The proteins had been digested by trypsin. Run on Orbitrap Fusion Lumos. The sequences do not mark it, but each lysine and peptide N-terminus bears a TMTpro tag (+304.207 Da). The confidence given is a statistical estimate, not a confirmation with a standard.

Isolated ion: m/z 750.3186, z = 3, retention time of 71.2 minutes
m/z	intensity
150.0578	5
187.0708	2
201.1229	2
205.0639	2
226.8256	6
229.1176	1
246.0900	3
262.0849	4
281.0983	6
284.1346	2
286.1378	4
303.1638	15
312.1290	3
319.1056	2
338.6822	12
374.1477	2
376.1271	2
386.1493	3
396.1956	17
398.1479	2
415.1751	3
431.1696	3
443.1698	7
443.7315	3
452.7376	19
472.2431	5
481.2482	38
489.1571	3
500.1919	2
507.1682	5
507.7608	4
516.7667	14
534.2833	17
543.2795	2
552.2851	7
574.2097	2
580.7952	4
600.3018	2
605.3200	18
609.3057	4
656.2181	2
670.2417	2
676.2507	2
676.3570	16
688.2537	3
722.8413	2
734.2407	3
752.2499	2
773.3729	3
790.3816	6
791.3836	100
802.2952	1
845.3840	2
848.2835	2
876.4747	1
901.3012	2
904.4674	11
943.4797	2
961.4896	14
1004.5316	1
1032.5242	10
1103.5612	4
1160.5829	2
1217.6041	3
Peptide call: NDAADLGAAGGMGGMGGM[Oxidation]GGMM (80%); NDAADLGAAGGMGGM[Oxidation]GGMGGMM (10%)
The doubt is over which residue is modified.
Observed mass: 2247.934 Da
Explained peaks under the best match: [(150.06, "y1"), (187.07, "internal-DA"), (201.12, "internal-DL-CO"), (205.06, "internal-GM[Oxidation]"), (229.12, "internal-DL"), (246.09, "internal-GGM"), (262.08, "internal-GGM[Oxidation]"), (281.10, "y2"), (286.14, "internal-DLG"), (319.11, "internal-GGM[Oxidation]G"), (534.28, "b2"), (605.32, "b3"), (656.22, "y7"), (676.36, "b4"), (773.37, "b5-H2O"), (791.38, "b5"), (876.47, "a6"), (901.30, "y10"), (904.47, "b6"), (943.48, "b7-H2O"), (961.49, "b7"), (1004.53, "a8"), (1032.52, "b8"), (1103.56, "b9"), (1160.58, "b10"), (1217.60, "b11")]